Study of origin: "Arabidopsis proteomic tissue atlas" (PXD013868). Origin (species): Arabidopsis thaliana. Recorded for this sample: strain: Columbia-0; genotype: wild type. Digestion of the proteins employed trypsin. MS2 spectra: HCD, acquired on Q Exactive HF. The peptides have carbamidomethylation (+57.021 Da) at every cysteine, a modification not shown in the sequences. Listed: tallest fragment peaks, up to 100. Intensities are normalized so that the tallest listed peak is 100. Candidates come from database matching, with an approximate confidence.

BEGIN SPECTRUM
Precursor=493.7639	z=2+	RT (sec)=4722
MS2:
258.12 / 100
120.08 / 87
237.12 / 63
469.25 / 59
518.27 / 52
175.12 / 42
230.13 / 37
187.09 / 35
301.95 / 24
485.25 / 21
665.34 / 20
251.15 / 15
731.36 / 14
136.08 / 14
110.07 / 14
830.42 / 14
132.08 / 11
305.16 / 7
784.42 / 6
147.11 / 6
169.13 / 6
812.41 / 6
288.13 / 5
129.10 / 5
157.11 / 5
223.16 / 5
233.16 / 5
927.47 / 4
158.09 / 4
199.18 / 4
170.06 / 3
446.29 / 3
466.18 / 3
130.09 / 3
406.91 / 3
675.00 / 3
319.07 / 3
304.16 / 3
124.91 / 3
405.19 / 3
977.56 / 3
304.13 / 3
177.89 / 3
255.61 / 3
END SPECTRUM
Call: RVFDFFR
Match confidence: confident, 99%
Mods: none | Elemental formula: C48H67N13O10 | Theoretical neutral mass: 985.5134 Da | Error: -0.1 ppm | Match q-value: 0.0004 | Organism: Arabidopsis thaliana | Order not fixed by the main ion series: F3-D4
Peak annotations: 120.08 (Imm-F), 157.11 (y1-H2O), 158.09 (y1-NH3), 175.12 (y1), 305.16 (y2-NH3), 469.25 (y3), 485.25 (p-NH3++), 518.27 (b4), 665.34 (b5), 731.36 (y5), 784.42 (a6), 812.41 (b6), 830.42 (y6)